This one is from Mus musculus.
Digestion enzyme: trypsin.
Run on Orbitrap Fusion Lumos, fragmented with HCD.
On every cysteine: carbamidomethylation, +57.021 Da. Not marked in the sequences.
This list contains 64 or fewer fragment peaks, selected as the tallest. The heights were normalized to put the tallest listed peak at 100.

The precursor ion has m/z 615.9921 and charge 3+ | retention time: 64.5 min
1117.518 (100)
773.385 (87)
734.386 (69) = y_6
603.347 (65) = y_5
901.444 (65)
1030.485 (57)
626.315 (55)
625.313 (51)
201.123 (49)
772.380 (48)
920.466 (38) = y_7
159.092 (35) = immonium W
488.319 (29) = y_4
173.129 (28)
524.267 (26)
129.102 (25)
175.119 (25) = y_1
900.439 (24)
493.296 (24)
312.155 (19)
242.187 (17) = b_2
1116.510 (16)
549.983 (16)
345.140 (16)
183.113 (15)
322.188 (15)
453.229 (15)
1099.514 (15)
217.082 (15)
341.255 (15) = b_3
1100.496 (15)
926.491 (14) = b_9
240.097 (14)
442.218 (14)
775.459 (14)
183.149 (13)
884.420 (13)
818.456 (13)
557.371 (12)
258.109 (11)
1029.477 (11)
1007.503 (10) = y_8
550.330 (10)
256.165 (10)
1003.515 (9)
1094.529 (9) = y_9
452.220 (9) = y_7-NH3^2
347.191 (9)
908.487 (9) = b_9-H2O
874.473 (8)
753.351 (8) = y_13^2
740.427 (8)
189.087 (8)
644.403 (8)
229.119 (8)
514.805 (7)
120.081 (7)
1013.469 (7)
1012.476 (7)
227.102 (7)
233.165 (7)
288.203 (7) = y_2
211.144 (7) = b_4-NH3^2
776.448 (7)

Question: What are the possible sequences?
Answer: {"LKVPEANSSWMDTVIR": "90%"}